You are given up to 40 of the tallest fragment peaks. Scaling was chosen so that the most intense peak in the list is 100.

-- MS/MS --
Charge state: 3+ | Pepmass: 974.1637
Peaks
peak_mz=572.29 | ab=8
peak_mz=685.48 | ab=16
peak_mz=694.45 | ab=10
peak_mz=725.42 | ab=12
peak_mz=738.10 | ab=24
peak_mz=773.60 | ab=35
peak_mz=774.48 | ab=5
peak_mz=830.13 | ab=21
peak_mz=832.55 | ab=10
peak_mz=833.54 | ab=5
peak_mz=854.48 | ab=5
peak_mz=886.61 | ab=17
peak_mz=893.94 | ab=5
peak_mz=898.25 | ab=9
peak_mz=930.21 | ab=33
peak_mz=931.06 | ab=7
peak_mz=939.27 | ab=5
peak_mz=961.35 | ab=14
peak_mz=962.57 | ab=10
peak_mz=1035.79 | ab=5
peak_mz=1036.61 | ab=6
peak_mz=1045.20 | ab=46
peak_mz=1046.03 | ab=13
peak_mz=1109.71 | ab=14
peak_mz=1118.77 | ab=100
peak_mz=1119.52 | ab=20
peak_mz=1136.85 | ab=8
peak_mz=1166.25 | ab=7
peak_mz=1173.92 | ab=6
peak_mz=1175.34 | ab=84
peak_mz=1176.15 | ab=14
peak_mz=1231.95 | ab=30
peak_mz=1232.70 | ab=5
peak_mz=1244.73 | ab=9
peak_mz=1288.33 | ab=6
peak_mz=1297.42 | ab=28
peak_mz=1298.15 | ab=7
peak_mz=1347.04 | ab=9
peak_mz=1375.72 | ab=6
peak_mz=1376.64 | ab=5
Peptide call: DLVMLLFETSLLASGFSLEEPGTHASR
Confidence: 0.99
Close rivals: n/a
Modified residues: none
Calculated mass: 2919.4688 Da
Explained intensity: 81%
Measured neutral mass: 2919.469 Da
Marked peaks: {"b5": 572.29, "b6": 685.48, "y13^2+": 694.45, "y7": 725.42, "y14^2+": 738.10, "y15^2+": 773.60, "y16^2+": 830.13, "b7": 832.55, "b7 13C": 833.54, "y8": 854.48, "y17^2+": 886.61, "y25^3+": 898.25, "y18^2+": 930.21, "y20^2+": 1045.20, "y21-H2O^2+": 1109.71, "y21^2+": 1118.77, "y22-H2O^2+": 1166.25, "y22^2+": 1175.34, "y23^2+": 1231.95, "b11-H2O": 1244.73, "y24-H2O^2+": 1288.33, "y24^2+": 1297.42, "y25^2+": 1347.04, "b12": 1375.72, "b12 13C": 1376.64}

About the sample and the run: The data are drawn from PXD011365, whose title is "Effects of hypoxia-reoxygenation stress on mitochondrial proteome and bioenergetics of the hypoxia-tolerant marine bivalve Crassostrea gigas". Origin (species): Magallana gigas. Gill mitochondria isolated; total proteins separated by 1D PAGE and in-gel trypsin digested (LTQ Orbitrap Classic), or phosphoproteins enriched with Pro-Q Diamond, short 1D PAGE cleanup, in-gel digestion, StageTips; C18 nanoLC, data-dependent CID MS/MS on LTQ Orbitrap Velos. Cleaved with trypsin. MS2 resolution: low (0.5 m/z tolerance).